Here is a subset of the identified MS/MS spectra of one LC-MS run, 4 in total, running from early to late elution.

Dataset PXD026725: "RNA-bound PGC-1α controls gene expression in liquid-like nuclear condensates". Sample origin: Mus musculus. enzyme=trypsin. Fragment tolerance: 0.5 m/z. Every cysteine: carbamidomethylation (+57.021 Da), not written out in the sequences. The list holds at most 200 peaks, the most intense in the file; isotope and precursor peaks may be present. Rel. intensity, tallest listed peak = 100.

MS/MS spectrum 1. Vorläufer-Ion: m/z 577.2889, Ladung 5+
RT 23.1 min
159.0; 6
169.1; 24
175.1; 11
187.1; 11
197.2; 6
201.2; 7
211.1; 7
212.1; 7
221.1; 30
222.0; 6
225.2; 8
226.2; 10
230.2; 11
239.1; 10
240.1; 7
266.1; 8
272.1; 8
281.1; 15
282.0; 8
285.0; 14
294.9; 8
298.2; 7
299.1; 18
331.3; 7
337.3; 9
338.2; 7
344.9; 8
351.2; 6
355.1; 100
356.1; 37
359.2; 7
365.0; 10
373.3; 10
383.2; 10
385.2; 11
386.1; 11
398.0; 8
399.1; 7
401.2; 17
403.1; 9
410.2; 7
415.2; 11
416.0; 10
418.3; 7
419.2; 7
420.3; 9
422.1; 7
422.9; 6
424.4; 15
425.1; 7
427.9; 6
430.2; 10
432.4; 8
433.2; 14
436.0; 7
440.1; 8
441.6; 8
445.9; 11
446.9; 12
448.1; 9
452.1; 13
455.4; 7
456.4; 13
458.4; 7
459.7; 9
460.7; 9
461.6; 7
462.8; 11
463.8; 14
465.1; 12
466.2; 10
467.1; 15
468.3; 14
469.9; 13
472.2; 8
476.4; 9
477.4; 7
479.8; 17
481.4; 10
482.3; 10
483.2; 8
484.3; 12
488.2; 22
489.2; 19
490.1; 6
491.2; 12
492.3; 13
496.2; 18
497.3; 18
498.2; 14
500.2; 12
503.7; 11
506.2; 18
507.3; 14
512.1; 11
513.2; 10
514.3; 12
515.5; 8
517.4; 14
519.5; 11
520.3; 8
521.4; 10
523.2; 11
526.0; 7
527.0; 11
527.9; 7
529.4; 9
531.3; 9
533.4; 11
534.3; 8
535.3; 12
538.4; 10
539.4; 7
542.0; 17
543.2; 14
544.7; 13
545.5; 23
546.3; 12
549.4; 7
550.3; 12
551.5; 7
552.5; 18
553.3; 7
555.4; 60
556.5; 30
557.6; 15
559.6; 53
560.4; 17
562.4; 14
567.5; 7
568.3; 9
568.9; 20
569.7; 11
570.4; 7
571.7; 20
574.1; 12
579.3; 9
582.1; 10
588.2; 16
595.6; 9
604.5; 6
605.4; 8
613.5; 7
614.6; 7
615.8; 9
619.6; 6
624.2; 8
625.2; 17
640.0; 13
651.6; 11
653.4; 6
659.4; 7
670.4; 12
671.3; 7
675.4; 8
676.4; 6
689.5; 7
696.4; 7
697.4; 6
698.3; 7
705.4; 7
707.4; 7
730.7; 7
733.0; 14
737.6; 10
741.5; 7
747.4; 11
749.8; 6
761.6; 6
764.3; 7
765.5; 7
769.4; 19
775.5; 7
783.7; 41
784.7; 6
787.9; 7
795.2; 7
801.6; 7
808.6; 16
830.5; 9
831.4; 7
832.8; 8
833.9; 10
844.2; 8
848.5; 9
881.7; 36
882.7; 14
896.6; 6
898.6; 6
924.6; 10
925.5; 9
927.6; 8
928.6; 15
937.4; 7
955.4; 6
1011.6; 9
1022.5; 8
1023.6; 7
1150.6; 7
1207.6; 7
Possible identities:
- QGPVSHSATQQPVTADKQQSHDPVSPR (0.99)
Elemental formula: C120H192N40O43; Error: +0.5 ppm; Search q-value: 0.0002; Protein's organism: Mus musculus
Assignments:
  555.4 y5
  783.7 y14(2+)
  881.7 y16(2+)
  733.0 y13(2+)
  670.4 y6
  175.1 y1
  272.1 y2
  1022.5 y9
  764.3 b8
  359.2 y3
  1023.6 y9+i
  1150.6 y10

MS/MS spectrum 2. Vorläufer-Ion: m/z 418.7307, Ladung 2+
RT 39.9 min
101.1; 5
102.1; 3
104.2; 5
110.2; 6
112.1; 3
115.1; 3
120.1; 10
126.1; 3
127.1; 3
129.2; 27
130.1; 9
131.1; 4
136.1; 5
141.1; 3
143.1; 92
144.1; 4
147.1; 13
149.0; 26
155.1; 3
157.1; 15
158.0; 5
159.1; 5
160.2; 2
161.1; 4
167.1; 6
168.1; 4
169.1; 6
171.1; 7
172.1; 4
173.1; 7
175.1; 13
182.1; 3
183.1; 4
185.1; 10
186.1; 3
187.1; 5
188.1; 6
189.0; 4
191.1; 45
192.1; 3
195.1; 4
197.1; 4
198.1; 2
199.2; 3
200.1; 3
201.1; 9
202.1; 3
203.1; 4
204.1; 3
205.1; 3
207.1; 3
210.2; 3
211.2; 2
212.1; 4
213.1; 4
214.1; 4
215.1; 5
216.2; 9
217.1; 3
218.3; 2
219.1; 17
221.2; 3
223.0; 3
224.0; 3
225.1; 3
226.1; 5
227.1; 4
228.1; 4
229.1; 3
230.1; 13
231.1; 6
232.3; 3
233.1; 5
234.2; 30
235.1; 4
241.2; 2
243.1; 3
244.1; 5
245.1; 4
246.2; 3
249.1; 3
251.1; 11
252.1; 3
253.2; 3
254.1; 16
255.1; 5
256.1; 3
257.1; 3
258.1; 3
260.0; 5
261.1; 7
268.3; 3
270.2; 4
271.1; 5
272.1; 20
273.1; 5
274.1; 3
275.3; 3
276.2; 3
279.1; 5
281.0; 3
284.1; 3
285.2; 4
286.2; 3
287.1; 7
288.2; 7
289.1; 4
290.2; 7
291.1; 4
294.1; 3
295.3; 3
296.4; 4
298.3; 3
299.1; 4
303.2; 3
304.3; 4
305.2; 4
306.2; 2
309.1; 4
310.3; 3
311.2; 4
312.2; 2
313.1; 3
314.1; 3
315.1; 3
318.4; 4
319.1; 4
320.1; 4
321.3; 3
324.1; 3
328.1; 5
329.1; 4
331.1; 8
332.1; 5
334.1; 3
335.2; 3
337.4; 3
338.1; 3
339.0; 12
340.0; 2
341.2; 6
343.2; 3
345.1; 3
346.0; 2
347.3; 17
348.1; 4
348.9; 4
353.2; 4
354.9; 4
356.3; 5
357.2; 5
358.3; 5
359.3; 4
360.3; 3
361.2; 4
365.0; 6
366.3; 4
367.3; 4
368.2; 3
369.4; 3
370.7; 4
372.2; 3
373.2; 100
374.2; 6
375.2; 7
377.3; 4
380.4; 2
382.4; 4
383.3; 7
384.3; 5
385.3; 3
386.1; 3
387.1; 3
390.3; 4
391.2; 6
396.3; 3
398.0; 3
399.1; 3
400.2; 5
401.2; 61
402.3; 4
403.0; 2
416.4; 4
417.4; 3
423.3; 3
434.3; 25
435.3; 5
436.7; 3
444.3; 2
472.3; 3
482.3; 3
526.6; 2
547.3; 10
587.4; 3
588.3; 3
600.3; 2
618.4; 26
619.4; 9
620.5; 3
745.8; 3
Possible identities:
- SMAISLSK (0.99)
Elemental formula: C35H65N9O12S; Error: -0.6 ppm; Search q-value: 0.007; Protein's organism: Mus musculus
Assignments:
  191.1 a2
  234.2 y2
  129.2 y1-18
  618.4 y6
  434.3 y4
  272.1 b3-18
  219.1 b2
  347.3 y3
  147.1 y1
  547.3 y5
  201.1 b2-18
  619.4 y6+i
  216.2 y2-18
  290.2 b3
  435.3 y4+i

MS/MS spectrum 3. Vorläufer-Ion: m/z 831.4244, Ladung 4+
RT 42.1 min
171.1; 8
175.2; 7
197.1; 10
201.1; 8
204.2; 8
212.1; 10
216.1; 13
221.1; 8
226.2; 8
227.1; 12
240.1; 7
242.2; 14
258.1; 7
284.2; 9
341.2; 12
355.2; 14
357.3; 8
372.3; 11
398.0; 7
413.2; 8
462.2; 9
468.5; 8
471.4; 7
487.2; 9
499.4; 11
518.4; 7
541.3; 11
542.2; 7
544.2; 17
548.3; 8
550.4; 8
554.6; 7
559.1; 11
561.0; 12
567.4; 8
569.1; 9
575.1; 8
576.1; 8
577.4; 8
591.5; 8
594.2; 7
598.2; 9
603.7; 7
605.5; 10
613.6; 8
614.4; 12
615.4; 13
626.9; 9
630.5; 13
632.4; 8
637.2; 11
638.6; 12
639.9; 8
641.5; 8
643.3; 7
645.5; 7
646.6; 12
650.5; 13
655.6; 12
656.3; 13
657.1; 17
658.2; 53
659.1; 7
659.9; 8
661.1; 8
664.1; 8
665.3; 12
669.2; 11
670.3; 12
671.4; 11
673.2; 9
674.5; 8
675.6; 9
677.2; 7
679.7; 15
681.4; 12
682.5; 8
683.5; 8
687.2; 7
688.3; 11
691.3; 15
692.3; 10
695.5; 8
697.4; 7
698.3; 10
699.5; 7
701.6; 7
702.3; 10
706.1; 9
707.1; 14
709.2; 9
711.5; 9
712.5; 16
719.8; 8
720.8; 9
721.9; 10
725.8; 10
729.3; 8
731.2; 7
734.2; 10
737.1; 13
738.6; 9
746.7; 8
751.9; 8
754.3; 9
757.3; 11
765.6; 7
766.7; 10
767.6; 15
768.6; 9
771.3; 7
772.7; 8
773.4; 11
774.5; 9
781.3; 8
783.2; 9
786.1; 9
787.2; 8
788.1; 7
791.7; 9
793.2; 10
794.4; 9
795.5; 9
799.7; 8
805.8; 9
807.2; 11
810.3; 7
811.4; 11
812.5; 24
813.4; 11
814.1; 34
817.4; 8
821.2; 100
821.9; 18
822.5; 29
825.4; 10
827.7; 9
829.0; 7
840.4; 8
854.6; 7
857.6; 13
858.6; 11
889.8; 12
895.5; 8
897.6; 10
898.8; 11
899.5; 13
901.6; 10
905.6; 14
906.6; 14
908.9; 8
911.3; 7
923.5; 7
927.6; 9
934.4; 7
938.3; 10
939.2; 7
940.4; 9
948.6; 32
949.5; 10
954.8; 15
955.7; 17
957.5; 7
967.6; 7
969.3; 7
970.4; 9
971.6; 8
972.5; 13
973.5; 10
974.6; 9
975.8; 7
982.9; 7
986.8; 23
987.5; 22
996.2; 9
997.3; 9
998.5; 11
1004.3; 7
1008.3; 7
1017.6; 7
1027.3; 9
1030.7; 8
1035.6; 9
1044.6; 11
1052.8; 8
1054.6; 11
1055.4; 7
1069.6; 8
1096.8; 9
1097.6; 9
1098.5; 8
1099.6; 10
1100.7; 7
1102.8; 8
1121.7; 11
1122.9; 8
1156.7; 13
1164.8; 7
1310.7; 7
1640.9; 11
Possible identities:
- ASTPKEQDLEGATVVGVPGEEQKAQTQGPSVGK (0.90)
Elemental formula: C140H232N40O53; Error: -0.1 ppm; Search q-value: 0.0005; Protein's organism: Mus musculus
Assignments:
  821.2 y16(2+)
  948.6 y19(2+)
  544.2 y6
  242.2 b3-18
  1156.7 b11
  857.6 b8
  972.5 y10
  614.4 b6 or b12(2+)
  1640.9 y16
  773.4 y8
  901.6 y9
  1099.6 b10
  487.2 y5 or y10(2+)
  970.4 b9
  204.2 y2
  357.3 b4
  1310.7 b13-18

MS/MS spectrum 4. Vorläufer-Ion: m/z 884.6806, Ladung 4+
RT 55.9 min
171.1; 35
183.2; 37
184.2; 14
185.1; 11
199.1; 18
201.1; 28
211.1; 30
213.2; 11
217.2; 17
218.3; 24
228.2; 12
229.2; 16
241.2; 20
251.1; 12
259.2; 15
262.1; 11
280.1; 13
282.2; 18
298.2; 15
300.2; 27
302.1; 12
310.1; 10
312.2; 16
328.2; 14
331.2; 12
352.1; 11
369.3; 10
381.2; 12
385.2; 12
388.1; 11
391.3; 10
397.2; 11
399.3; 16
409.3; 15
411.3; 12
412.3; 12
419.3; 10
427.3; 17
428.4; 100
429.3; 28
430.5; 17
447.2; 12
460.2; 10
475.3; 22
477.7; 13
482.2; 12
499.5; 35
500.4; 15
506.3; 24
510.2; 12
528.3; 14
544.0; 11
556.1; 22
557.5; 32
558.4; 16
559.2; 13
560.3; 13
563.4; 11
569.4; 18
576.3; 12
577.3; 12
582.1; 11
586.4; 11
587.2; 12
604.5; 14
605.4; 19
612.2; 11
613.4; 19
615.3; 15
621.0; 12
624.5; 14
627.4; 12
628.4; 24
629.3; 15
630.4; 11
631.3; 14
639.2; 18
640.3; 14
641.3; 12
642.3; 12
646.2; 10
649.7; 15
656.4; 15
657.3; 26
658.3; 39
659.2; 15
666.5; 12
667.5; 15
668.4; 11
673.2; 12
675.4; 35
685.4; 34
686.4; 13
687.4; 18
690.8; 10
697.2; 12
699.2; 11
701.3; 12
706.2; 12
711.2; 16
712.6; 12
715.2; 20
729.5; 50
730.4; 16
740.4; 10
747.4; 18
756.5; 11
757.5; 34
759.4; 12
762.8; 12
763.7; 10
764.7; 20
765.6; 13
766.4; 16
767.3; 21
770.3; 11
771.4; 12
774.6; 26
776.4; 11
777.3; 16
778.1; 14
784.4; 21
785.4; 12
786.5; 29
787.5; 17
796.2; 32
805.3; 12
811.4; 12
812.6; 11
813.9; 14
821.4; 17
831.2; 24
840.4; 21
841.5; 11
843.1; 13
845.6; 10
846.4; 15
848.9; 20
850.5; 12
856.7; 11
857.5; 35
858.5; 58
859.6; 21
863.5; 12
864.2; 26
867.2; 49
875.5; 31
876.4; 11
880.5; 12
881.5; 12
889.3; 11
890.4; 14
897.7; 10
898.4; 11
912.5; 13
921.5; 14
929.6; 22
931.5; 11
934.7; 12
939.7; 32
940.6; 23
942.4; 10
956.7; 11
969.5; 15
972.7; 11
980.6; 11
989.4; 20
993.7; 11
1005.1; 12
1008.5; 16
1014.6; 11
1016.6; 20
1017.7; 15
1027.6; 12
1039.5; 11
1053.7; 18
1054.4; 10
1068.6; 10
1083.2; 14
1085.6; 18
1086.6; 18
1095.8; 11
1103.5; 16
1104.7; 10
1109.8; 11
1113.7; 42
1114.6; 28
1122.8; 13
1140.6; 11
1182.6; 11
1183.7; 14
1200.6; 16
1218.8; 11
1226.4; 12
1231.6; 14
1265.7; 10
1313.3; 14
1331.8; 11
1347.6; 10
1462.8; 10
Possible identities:
- VAEFNNVTPLSEEEVTSVKDM[Oxidation]SPSAETEAPLAK (0.99)
Elemental formula: C151H243N37O58S; Error: +0.3 ppm; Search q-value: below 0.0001; Protein's organism: Mus musculus
Assignments:
  428.4 y4
  858.5 y8
  729.5 y7
  1113.7 y11
  658.3 b6-17
  171.1 b2
  675.4 b6
  499.5 y5
  857.5 b8-18
  796.2 y15(2+)
  939.7 y18(2+)
  557.5 y11(2+)
  875.5 b8
  1114.6 y11+i
  429.3 y4+i
  300.2 b3
  657.3 b6-18
  628.4 y6
  218.3 y2
  929.6 y9
  859.6 y8+i
  1016.6 y10
  1053.7 y20(2+)
  1085.6 b10
  282.2 b3-18
  1200.6 y12
  730.4 y7+i
  500.4 y5+i
  1017.7 y10+i
  659.2 b6-17+i
  1226.4 y23(2+)
  447.2 b4
  876.4 b8+i
  756.5 b7-18
  972.7 b9
  1182.6 y22(2+) or y12-18
  845.6 y16(2+)
  1462.8 y14
  1068.6 b10-17